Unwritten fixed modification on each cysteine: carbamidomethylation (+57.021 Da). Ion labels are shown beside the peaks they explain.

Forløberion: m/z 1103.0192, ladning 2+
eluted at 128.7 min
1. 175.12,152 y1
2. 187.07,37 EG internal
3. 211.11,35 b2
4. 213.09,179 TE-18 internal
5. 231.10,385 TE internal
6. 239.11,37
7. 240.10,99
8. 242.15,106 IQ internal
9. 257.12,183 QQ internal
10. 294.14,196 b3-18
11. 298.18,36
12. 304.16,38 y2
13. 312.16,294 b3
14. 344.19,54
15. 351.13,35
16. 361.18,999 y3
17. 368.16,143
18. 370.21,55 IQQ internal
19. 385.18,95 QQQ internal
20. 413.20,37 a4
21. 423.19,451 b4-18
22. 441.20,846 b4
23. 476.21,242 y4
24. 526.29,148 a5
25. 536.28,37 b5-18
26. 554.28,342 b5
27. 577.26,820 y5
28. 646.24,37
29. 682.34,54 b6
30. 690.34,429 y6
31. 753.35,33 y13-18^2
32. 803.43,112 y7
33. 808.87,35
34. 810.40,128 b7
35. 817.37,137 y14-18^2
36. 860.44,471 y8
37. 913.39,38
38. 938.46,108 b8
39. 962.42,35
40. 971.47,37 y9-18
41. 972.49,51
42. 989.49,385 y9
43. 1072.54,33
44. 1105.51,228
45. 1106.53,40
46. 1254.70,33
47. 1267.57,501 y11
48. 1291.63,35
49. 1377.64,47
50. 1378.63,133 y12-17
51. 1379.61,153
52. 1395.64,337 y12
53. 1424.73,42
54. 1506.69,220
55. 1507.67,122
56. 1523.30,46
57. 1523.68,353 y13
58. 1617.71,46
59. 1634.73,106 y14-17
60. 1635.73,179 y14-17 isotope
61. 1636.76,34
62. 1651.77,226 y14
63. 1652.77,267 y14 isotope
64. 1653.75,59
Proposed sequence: (-17.03)-QVTEIQQQYDEGLITDGER (confidence 99%)
Mods: cyclisation to pyroglutamate on the N-terminus
Molecular formula: C93H145N25O37
Explained intensity: 85%
Bond coverage: 16 of 18
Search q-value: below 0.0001
Measured neutral mass: 2204.024 Da

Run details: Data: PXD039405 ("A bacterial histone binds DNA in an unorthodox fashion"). Sample details: organism: Bdellovibrio bacteriovorus; material: cells; extract: whole cell extract; method: Q Exactive, HCD, 120 min gradient. Digest: trypsin. Fragmentation technique: HCD.